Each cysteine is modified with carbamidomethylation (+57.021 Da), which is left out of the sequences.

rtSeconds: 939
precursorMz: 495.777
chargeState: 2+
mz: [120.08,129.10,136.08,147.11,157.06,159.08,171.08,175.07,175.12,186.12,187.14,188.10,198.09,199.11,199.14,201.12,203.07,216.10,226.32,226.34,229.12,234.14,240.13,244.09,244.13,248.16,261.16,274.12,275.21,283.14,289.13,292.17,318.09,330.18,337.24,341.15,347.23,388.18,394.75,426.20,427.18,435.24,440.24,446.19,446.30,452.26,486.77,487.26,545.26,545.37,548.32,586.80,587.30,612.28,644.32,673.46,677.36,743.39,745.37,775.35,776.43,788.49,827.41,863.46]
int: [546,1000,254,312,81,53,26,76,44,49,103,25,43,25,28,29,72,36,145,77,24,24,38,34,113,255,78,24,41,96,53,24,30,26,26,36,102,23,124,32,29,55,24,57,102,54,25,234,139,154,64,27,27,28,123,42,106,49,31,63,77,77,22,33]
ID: SDDKVVVTK (confidence 99%)
Mods: none; Explained intensity: 48%; Bonds covered: 8 of 8; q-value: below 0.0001; From protein: Neurofilament medium polypeptide (Nefm, P12839); Protein positions: 778-786
Ion assignments:
y1-H2O 129.10
y1 147.11
a2 175.07
b2 203.07
y2 248.16
b3 318.09
y6++ 337.24
y3 347.23
y7++ 394.75
b4 446.19
y4 446.30
y8++ 452.26
parent-H2O++ 486.77
b5 545.26
y5 545.37
b6 644.32
y6 673.46
b7 743.39
y7 788.49
b8-NH3 827.41
Probably mixed in: QSVELCKK, 2+, precursor 496.27. Ions: b2 216.10, y2 275.21, y3 435.24, y4 548.32, y5 677.36, y6 776.43, y7 863.46

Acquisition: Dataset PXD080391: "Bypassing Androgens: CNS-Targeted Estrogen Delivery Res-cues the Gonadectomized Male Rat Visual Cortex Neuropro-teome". Species of origin: Rattus norvegicus. Digest: trypsin. The spectra were recorded on Orbitrap Exploris 480.